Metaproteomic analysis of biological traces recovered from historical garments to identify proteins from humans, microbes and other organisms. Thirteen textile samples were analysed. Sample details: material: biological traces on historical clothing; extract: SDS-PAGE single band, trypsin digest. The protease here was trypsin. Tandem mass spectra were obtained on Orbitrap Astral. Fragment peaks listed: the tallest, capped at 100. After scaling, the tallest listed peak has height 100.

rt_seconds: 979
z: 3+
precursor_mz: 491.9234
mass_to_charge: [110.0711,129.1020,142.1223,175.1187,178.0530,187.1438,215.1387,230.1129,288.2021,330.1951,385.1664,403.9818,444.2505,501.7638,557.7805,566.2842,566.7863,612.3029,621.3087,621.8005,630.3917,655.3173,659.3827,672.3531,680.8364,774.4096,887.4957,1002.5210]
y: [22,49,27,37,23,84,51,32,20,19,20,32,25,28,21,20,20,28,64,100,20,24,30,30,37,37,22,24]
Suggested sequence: LTQEDLDDKQLR (99%)
Mods: none
Theoretical neutral mass: 1472.7471 Da
Precursor mass error: +0.9 ppm
Intensity explained: 69%
Residues the ladder does not order: D8-Q10
Marked peaks:
  175.1187 y1+
  187.1438 a2+
  215.1387 b2+
  230.1129 TQ internal
  288.2021 y2+
  330.1951 y5++
  444.2505 y7++
  501.7638 y8++
  566.2842 y9++
  566.7863 y9++ iso1
  621.3087 y10-H2O++
  621.8005 y10-NH3++
  659.3827 y5+
  680.8364 y11++
  774.4096 y6+
  887.4957 y7+
  1002.5210 y8+